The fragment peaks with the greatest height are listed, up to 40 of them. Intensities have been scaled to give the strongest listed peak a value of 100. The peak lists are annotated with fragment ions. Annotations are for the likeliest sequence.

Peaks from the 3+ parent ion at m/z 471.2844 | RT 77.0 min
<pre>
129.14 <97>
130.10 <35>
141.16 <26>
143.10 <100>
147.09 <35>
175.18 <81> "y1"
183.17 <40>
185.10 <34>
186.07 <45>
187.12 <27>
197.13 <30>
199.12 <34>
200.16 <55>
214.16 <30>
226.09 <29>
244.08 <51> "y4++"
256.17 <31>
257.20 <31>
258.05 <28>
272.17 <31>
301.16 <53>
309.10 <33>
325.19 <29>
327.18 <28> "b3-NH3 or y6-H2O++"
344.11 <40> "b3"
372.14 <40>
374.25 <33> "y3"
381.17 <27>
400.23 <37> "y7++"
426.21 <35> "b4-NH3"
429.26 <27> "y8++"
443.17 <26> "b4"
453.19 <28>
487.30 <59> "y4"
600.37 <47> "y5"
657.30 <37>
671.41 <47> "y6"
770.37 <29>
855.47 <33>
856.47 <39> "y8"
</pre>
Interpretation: TNQVLGQALLAKR (0.99)
PTMs: none
Elemental formula: C61H110N20O18
Monoisotopic mass: 1410.8307 Da
Share of listed intensity explained: 34%
Bonds covered: 9 of 12
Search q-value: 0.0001
Protein match: Tryptophan synthase beta chain (trpB, Q8X7B6)
Protein positions: 88-100
Stretches of unproven order: T1-Q3, A11-K12

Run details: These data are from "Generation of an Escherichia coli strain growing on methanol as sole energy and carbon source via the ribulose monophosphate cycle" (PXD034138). Taxon: Escherichia coli. Recorded for this sample: material: cells. Proteolysis was carried out with trypsin. The instrument in this experiment was Orbitrap Fusion Lumos. The fragment scans are low resolution (about ±0.5 m/z).